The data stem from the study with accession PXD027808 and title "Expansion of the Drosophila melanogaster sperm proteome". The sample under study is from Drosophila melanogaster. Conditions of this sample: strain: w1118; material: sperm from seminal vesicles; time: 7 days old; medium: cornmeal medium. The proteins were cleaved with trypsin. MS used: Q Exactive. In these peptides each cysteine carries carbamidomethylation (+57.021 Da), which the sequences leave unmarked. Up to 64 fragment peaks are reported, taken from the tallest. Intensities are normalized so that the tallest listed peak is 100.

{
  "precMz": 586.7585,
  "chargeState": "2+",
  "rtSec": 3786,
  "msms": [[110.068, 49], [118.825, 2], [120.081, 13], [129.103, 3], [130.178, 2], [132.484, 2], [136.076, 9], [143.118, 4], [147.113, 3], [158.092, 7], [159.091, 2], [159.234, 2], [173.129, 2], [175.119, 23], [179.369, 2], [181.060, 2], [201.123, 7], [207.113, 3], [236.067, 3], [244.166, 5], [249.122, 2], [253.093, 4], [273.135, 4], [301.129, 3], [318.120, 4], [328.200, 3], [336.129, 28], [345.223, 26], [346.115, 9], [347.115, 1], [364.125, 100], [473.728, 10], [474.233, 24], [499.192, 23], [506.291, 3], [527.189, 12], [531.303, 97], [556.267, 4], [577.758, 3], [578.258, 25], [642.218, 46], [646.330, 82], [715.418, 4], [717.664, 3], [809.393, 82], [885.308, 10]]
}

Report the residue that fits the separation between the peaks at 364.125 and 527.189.
The distance between the peaks is 163.064, which fits the residue mass of tyrosine (Y), 163.063.

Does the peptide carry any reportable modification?
Yes, the peptide is modified: cyclisation to pyroglutamate on the N-terminus.

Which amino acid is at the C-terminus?
R, that is, arginine.

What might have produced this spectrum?
[Gln->pyro-Glu]-QDHYDWGLR (99%)

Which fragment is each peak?
b3	364.125
y4	531.303
y5	646.330
y6	809.393
b5	642.218
a3	336.129
y3	345.223
y1	175.119
a4	499.192
b4	527.189
y7²⁺	473.728
b7	885.308
b3-H2O	346.115
imm Y	136.076
y1-NH3	158.092
DH internal	253.093
HY-CO internal	273.135
precursor-H2O²⁺	577.758
HY internal	301.129
y3-NH3	328.200
imm W	159.091

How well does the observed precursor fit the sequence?
Calculation gives m/z 586.7596, hence an error of -1.9 ppm.

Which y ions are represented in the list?
y1, y3, y4, y5, y6 and y7.

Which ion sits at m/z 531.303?
The ion observed at m/z 531.303 is y4. It represents the last 4 residues (WGLR), charge 1+.